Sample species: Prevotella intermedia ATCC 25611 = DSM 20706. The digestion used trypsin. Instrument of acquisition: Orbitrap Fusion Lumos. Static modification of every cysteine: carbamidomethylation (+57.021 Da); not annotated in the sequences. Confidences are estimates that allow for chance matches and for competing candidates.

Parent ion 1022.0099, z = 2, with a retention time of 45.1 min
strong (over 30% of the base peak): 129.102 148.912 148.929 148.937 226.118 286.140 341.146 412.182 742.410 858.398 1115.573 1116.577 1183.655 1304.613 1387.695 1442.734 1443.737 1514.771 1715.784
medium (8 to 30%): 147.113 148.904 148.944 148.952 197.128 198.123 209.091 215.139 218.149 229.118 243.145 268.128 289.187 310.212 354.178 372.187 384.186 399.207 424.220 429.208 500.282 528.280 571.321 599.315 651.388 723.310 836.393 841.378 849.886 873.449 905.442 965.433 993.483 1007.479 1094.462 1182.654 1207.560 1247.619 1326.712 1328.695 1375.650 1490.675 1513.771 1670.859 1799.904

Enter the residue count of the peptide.
Its length is 18 residues.

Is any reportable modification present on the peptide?
No modifications to list.

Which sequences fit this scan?
LTIPQDAPLEELSCTNNK (near certain, 99%)

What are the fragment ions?
147.11 -> y1+; 723.31 -> y6+; 836.39 -> y7+; 965.43 -> y8+; 1207.56 -> y10+; 1304.61 -> y11+; 1375.65 -> y12+; 1490.68 -> y13+; 1715.78 -> y15+; 858.40 -> y15++; 215.14 -> b2+; 129.10 -> y1-H2O+; 243.15 -> y2-H2O+; 849.89 -> y15-NH3++; 197.13 -> b2-H2O+; 310.21 -> b3-H2O+; 341.15 -> int(PQD); 412.18 -> int(PQDA)
Likely interfering peptide: GLDVETTGSPIVMPAGEQIK (2+), giving 286.14 -> b3+; 742.41 -> y7+; 873.45 -> y8+; 1182.65 -> y11+; 1326.71 -> y13+